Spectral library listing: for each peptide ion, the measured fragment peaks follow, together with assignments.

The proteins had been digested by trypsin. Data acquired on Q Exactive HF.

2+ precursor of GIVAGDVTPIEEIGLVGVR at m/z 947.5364
1. [161.268] 1
2. [171.112] 19 "b2"
3. [175.119] 7 "y1"
4. [183.148] 2
5. [197.128] 1
6. [201.124] 3 "VT internal"
7. [215.138] 3 "IE-CO internal"
8. [225.159] 6
9. [228.134] 3 "VAG internal"
10. [242.149] 2
11. [243.133] 2 "IE internal"
12. [244.092] 9 "AGD internal"
13. [270.181] 28 "b3"
14. [296.196] 2
15. [299.169] 4
16. [315.165] 7
17. [331.208] 9 "y3"
18. [340.187] 2 "PIE internal"
19. [341.218] 3 "b4"
20. [343.161] 13 "VAGD internal"
21. [355.159] 2
22. [370.245] 2 "a5"
23. [396.187] 2
24. [398.236] 3 "b5"
25. [400.185] 3
26. [409.206] 2
27. [411.221] 3
28. [425.214] 2
29. [426.199] 2
30. [427.215] 2
31. [430.277] 3 "y4"
32. [444.206] 6
33. [469.230] 2 "PIEE internal"
34. [485.276] 3
35. [513.267] 6 "b6"
36. [567.312] 2
37. [591.348] 2 "y11 2+"
38. [600.296] 2
39. [600.383] 11 "y6"
40. [713.471] 6 "y7"
41. [842.504] 4 "y8"
42. [971.552] 11 "y9"
43. [1084.627] 3 "y10"
44. [1181.687] 100 "y11"
45. [1208.542] 3
46. [1238.709] 8
47. [1282.730] 44 "y12"
48. [1337.599] 4
49. [1381.798] 17 "y13"
50. [1496.814] 7 "y14"
51. [1553.857] 26 "y15"
52. [1554.838] 17
53. [1624.878] 9 "y16"
54. [1625.888] 13 "y16 13C"
Posterior probability: 99%

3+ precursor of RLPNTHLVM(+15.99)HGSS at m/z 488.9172
1. [157.060] 4
2. [157.108] 4
3. [159.113] 4
4. [167.093] 3 "HG-CO internal"
5. [173.080] 3
6. [173.092] 30
7. [175.071] 4 "y2-H2O"
8. [175.118] 6 "b3-H2O 2+"
9. [183.149] 3
10. [187.107] 5
11. [193.081] 8 "y2"
12. [193.108] 8
13. [195.087] 20 "HG internal"
14. [211.119] 4 "TH-CO internal"
15. [214.082] 5
16. [215.102] 4
17. [221.103] 6 "TH-H2O internal"
18. [223.155] 5 "HL-CO internal"
19. [225.170] 6
20. [232.092] 7 "y3-H2O"
21. [239.114] 5 "TH internal"
22. [242.197] 4 "a2"
23. [251.149] 6 "HL internal"
24. [253.166] 4 "b2-NH3"
25. [257.106] 7 "M(+15.99)H-CO internal"
26. [270.193] 22 "b2"
27. [282.118] 5 "HGS internal"
28. [285.102] 4 "M(+15.99)H internal"
29. [315.677] 5
30. [324.189] 6
31. [328.684] 5
32. [337.197] 13
33. [337.692] 24
34. [338.186] 22
35. [346.203] 93
36. [351.195] 18 "b6-H2O 2+"
37. [360.200] 100 "b6 2+"
38. [369.151] 7 "y4-H2O"
39. [375.220] 30
40. [384.551] 27
41. [387.161] 30 "y4"
42. [396.553] 63
43. [402.746] 8
44. [403.558] 7
45. [405.885] 18
46. [416.743] 68 "b7 2+"
47. [424.892] 7
48. [432.903] 18
49. [435.163] 4
50. [438.569] 5
51. [444.576] 5
52. [452.280] 19
53. [453.293] 5 "a4"
54. [461.581] 7
55. [466.278] 47 "b8 2+"
56. [467.584] 17 "precursor-CH4SO 3+"
57. [468.255] 20
58. [470.198] 15 "y5-CH4SO"
59. [481.288] 38 "b4"
60. [482.286] 6
61. [507.795] 53
62. [510.316] 7
63. [517.307] 7
64. [534.197] 7 "y5"
65. [538.310] 19
66. [539.793] 39 "b9 2+"
67. [551.257] 5
68. [554.341] 44 "a5"
69. [564.325] 38 "b5-H2O"
70. [569.270] 12 "y6-CH4SO"
71. [582.334] 87 "b5"
72. [618.358] 14
73. [633.267] 8 "y6"
74. [682.352] 17 "y7-CH4SO"
75. [705.387] 56
76. [719.395] 42 "b6"
77. [746.347] 8 "y7"
78. [780.362] 5
79. [804.455] 29
80. [832.484] 5 "b7"
81. [876.446] 7
82. [931.536] 6 "b8"
83. [1014.583] 15 "b9-CH4SO"
Posterior probability: 99%